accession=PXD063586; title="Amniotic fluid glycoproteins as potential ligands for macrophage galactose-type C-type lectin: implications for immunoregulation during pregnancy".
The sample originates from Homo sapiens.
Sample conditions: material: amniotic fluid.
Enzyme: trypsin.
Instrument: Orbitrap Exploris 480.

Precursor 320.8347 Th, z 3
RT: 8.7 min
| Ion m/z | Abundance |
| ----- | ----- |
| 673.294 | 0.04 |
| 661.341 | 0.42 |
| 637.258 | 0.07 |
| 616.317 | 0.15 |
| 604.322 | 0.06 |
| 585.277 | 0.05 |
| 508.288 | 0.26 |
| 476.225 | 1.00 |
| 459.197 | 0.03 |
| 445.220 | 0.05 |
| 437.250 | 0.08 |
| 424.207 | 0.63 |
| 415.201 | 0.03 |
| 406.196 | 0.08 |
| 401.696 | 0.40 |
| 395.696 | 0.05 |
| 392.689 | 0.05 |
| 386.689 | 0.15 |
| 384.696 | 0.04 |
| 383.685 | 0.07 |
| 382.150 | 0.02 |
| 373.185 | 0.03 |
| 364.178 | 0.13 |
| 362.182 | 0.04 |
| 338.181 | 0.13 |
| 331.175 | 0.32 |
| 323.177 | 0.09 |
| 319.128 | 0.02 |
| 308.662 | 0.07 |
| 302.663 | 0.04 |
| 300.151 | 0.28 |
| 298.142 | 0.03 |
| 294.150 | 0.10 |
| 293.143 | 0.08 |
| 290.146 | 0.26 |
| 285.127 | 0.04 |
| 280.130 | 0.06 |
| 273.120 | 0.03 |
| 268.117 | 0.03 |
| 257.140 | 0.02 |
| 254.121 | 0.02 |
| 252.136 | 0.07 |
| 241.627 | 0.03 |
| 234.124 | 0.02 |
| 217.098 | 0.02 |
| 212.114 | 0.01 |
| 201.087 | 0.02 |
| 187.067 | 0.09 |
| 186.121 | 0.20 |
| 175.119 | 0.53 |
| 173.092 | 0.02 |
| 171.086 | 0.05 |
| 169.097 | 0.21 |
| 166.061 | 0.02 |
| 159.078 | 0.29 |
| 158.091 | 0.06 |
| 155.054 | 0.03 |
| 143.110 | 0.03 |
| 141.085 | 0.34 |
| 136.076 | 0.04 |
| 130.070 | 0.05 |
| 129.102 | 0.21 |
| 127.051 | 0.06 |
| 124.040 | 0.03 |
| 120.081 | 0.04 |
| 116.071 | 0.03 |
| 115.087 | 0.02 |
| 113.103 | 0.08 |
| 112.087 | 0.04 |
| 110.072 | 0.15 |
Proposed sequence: IGEK[+57.0215]WDR
Match confidence: 70%
Other candidates: IGE[+57.0215]KWDR (prob. 5%)
The fragments leave the site open.
Explained peaks (top candidate):
* 112.087 = R-NH3 immonium
* 158.091 = y1-NH3
* 175.119 = y1
* 273.120 = y2-NH3
* 290.146 = y2
* 331.175 = y4++
* 386.689 = y5-H2O++
* 395.696 = y5++
* 415.201 = y6-H2O++
* 424.207 = y6++
* 459.197 = y3-NH3
* 476.225 = y3
* 661.341 = y4